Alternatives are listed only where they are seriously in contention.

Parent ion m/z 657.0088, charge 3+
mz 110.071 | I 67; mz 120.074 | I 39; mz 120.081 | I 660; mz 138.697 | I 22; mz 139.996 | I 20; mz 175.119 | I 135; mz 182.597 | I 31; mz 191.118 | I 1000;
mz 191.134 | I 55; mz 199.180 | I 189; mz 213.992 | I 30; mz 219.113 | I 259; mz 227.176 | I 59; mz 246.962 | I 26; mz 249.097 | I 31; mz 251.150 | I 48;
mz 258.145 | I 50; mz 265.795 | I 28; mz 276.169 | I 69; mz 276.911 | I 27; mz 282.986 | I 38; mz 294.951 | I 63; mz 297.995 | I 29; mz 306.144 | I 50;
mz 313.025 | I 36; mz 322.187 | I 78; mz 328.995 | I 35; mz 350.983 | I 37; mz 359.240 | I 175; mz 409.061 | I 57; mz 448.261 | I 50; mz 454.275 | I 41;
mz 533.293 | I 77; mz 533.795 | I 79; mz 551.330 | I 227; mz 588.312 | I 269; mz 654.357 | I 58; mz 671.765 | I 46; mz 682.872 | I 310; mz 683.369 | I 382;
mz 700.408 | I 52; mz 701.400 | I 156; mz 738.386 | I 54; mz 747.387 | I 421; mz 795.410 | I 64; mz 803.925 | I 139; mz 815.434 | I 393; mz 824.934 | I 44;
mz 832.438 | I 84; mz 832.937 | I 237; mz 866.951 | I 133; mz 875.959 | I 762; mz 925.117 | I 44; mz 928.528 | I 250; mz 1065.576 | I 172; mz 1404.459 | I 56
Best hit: AFSGLEGLEHLNLGGN(deam)AIR, 98%
PTMs: deamidation on N16 | Precursor mass error: -1.0 ppm | Share of listed intensity explained: 78% | Protein: Leucine-rich repeats and immunoglobulin-like domains protein 1 (LRIG1, Q96JA1) | Residues: 401-419 | Measured neutral mass: 1968.005 Da
Ion assignments: 110.07 -> Imm-H | 120.08 -> Imm-F | 175.12 -> y1 | 191.12 -> a2 | 219.11 -> b2 | 251.15 -> int(HL) | 258.15 -> int(SGL) | 306.14 -> b3 | 359.24 -> y3 | 533.29 -> y10++ | 533.80 -> y10++ iso1 | 588.31 -> y6 | 654.36 -> y12++ | 682.87 -> y13++ | 683.37 -> y13++ iso1 | 701.40 -> y7 | 738.39 -> y14-H2O++ | 747.39 -> y14++ | 795.41 -> y15-NH3++ | 803.93 -> y15++ | 815.43 -> y8 | 832.44 -> y16++ | 866.95 -> y17-H2O++ | 875.96 -> y17++ | 928.53 -> y9 | 1065.58 -> y10

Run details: The sample under study is from Homo sapiens. Proteins were subjected to digestion with trypsin. How were the ions fragmented? By HCD.